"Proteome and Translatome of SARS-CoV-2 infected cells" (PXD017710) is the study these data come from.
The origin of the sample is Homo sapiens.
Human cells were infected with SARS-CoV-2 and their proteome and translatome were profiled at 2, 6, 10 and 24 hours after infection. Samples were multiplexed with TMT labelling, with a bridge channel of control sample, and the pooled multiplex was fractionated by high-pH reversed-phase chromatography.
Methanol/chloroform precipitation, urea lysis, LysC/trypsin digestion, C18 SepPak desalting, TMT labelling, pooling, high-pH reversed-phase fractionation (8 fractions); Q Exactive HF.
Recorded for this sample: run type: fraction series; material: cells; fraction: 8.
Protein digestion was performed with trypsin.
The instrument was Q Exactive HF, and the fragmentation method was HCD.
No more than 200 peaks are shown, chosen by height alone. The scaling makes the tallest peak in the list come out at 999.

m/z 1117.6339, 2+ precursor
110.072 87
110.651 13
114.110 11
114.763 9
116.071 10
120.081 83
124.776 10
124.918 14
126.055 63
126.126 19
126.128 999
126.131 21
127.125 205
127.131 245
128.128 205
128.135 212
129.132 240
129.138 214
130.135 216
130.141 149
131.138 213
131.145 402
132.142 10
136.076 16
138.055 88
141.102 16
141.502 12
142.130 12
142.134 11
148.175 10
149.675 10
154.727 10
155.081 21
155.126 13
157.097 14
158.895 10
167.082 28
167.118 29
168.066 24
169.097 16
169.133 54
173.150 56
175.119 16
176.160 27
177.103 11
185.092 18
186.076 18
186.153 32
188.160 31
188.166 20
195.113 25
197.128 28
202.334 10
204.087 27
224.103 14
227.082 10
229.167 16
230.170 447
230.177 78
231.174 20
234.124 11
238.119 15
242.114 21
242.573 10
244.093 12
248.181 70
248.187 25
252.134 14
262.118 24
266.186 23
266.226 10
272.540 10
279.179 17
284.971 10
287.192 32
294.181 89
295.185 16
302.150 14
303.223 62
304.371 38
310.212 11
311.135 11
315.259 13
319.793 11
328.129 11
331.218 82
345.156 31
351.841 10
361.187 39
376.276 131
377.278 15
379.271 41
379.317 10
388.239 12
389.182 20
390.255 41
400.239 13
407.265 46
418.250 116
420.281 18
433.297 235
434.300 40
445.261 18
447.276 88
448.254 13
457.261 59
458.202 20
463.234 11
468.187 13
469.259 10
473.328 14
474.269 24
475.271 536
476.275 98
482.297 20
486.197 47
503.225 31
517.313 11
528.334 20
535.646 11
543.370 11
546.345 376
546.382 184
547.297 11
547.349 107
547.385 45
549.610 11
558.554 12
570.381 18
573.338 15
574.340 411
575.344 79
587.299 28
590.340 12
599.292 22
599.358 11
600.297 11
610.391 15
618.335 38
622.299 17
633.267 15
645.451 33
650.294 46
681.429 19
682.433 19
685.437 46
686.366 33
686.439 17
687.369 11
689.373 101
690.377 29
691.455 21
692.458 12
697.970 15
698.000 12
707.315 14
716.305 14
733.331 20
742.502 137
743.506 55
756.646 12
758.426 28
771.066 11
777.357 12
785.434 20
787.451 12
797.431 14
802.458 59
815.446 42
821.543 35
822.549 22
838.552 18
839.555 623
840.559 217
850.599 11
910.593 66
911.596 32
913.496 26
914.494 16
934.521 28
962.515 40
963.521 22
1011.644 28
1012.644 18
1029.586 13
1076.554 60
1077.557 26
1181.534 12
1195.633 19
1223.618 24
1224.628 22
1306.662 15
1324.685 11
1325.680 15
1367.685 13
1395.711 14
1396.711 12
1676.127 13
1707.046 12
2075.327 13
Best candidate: (+229.16)-TSGVPSGFNFTAPPVLGK(+229.16) (very high, 99%)
Modifications: a TMT 6/10/11-plex tag on the N-terminus and a TMT 6/10/11-plex tag on K18 | Formula: C98[13C]8H166N22[15N]2O28 | Precursor error: +0.9 ppm | Intensity explained: 78% | Backbone bonds with an ion: 16 of 17 | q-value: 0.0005 | Stretches of unproven order: P5-S6
Identified fragments:
ion	m/z
reporter	126.128
y6	839.555
b3	475.271
whole tag	230.170
b4	574.340
reporter	131.145
a4	546.345
reporter	127.131
reporter	129.132
y2	433.297
y6 isotope	840.559
reporter	130.135
reporter	129.138
reporter	131.138
reporter	128.135
reporter	128.128
reporter	127.125
y3	546.382
reporter	130.141
y5	742.502
y1	376.276
b2	418.250
a4 isotope	547.349
b3 isotope	476.275
internal PPV	294.181
a3	447.276
immonium F	120.081
b1	331.218
b4 isotope	575.344
y7	910.593
a1	303.223
b9	1076.554
b3-H2O	457.261
y5 isotope	743.506
internal VP-CO	169.133
internal PSGFNF	650.294
internal PPVL	407.265
y3 isotope	547.385
b7	815.446
a2	390.255
b8	962.515
y2 isotope	434.300
y4	645.451
y7 isotope	911.596
internal PSGFN	503.225
internal PP-CO	167.118
internal PS-H2O	167.082
a8	934.521
internal VP	197.128
y8	1011.644
b6	758.426
b9 isotope	1077.557
internal PP	195.113
internal FN	262.118
b10	1223.618
b8 isotope	963.521
b10 isotope	1224.628
internal PSG	242.114
reporter	126.131
whole tag isotope	231.174
internal PSGF	389.182
reporter	126.126
a10	1195.633
internal PS	185.092
y8 isotope	1012.644
internal AP-CO	141.102
internal PPV isotope	295.185
internal AP	169.097
b11-H2O	1306.662
b11 isotope	1325.680
y1 isotope	377.278
b12	1395.711
b7-H2O	797.431
internal PSG-H2O	224.103
internal GV	157.097
b2-H2O	400.239
a7	787.451
b12 isotope	1396.711
internal FN-CO	234.124
internal PVL	310.212
b11	1324.685
reporter isotope	132.142